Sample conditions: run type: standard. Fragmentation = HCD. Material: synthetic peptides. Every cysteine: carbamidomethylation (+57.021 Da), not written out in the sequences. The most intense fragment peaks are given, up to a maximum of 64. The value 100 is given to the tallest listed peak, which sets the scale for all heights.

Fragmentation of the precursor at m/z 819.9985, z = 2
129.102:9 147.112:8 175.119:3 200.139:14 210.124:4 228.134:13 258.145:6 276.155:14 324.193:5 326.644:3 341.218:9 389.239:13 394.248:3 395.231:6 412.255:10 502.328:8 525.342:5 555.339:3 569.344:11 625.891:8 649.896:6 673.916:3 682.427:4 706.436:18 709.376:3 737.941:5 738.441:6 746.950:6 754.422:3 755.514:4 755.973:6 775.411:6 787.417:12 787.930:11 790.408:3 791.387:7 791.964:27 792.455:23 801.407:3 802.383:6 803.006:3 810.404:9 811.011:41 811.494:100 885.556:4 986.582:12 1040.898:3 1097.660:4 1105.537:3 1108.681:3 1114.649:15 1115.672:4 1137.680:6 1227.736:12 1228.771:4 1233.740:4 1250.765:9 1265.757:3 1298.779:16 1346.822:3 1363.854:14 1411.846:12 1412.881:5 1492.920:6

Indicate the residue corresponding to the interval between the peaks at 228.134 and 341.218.
The gap comes to 113.084. The residue that fits is leucine or isoleucine (L/I), residue mass 113.084.

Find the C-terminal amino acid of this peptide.
K, that is, lysine.

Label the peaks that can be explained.
147.112	y1
276.155	y2
389.239	y3
502.328	y4
885.556	y7
986.582	y8
1114.649	y9
1227.736	y10
1298.779	y11
649.896	y11++
1411.846	y12
706.436	y12++
755.973	y13++
228.134	b2
341.218	b3
412.255	b4
525.342	b5
1137.680	b10
569.344	b10++
1250.765	b11
625.891	b11++
1363.854	b12
682.427	b12++
746.950	b13++
129.102	y1-H2O
258.145	y2-H2O
1492.920	y13-H2O
210.124	b2-H2O
324.193	b3-NH3
394.248	b4-H2O
395.231	b4-NH3
1233.740	b11-NH3
1346.822	b12-NH3
673.916	b12-NH3++
737.941	b13-H2O++
738.441	b13-NH3++
200.139	a2
811.494	precursor-NH3++

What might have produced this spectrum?
QVLALQTQRVLLEK, 0.99